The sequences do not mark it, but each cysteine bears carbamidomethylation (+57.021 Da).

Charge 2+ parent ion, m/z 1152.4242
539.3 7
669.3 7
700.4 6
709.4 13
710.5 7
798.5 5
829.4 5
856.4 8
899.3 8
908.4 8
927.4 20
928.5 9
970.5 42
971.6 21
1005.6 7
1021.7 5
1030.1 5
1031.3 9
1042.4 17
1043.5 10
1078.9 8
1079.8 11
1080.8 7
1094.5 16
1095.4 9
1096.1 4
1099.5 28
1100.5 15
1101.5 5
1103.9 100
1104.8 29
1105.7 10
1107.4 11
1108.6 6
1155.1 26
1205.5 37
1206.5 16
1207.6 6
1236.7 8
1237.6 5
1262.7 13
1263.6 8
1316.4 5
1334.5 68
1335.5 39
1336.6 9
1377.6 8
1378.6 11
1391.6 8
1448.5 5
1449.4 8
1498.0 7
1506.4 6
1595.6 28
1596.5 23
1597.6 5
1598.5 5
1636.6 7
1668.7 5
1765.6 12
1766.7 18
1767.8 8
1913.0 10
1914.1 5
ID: KEES[+79.9663]DEEDYEGGFGLFDEE
Match confidence: almost certain, 99%
Monoisotopic mass: 2302.8315 Da; Explained intensity: 67%; Bonds covered: 9 of 18; Source protein: Large ribosomal subunit protein uL10x (RPP0C, P57691); Residues: 305-323; Taxon: Arabidopsis thaliana; Measured neutral mass: 2302.834 Da; Stretches of unproven order: K1-D5, G14-L15, F16-E19
Fragment matches: 1103.9: precursor-H3PO4++; 1334.5: b(10); 970.5: y(9); 1335.5: b(10) M+1; 1205.5: b(9); 1595.6: b(13); 1099.5: y(10); 1596.5: b(13) M+1; 971.6: y(9) M+1; 927.4: b(7); 1042.4: b(8); 1206.5: b(9) M+1; 1100.5: y(10) M+1; 709.4: y(6); 1262.7: y(11); 1107.4: b(9)-H3PO4; 1043.5: b(8) M+1; 928.5: b(7) M+1; 1391.6: b(11); 856.4: y(7); 1377.6: y(12); 899.3: a(7); 1263.6: y(11) M+1; 539.3: y(4); 669.3: b(5); 710.5: y(6) M+1; 700.4: b(6)-H3PO4; 829.4: b(7)-H3PO4; 1448.5: b(12); 1030.1: b(18)-H3PO4++; 1316.4: b(10)-H2O

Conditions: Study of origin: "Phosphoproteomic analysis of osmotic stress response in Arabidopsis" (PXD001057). organism=Arabidopsis thaliana. Sample conditions: strain: Columbia-0; genotype: wild type; time: 10 d growth, 5 min treatment; medium: modified Murashige and Skoog liquid medium with 1% sucrose; extract: soluble fraction, phosphopeptides enriched by TiO2; fraction: SCX fraction 5. Instrument used: LTQ Orbitrap. Expect fragment mass errors of up to 0.5 m/z.